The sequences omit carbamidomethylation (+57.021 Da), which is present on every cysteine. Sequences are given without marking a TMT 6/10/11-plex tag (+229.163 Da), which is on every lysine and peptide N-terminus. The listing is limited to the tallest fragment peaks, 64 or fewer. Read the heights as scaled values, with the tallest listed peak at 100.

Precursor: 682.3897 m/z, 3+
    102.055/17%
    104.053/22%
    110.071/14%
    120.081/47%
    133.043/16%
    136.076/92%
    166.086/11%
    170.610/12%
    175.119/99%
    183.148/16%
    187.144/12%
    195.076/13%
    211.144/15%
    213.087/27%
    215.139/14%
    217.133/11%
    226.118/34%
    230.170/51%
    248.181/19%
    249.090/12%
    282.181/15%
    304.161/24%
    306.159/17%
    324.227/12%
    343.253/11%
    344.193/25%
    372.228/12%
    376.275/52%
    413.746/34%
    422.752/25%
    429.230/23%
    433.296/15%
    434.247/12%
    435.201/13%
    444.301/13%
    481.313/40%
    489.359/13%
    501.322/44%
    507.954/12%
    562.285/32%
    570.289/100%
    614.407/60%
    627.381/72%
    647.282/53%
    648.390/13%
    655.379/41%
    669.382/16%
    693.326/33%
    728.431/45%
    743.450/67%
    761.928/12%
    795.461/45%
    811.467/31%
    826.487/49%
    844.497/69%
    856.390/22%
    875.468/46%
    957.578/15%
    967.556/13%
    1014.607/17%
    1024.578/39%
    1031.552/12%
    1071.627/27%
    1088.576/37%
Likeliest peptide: TLGIETLGGVM[+15.9949]TPLIER
Estimated probability: 0.99
Lower-ranked matches: -
Elemental formula: C87[13C]4H158N21[15N]O28S | Calculated mass: 2044.1441 Da | Precursor mass error: +1.5 ppm | Explained intensity: 47% | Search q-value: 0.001 | Protein match: Chaperone protein DnaK (dnaK, A0A6P1ZEN0) | Specificity: one end was not made by the enzyme
Assigned peaks:
ion	m/z
y1	175.119
y5	627.381
b6	844.497
b5	743.450
b4	614.407
intact tag	230.170
b6-H2O	826.487
y7	875.468
y6	728.431
b3	501.322
y10-CH4SO	1024.578
y10	1088.576
y7-CH4SO	811.467
b9	1071.627
y2	304.161
y7-H2O++	429.230
imm M	104.053
imm E	102.055
b8	1014.607
b7	957.578
y9-CH4SO	967.556
b2	444.301
y9	1031.552
internal-PLI	324.227

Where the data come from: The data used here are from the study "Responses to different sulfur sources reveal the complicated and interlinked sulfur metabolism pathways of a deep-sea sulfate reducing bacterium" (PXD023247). The sample analysed here came from Oceanidesulfovibrio marinus. Recorded for this sample: run type: fraction series; strain: CS1; material: cells. Protease for the digest: trypsin. Fragmentation was carried out by HCD, with Q Exactive Plus as the instrument.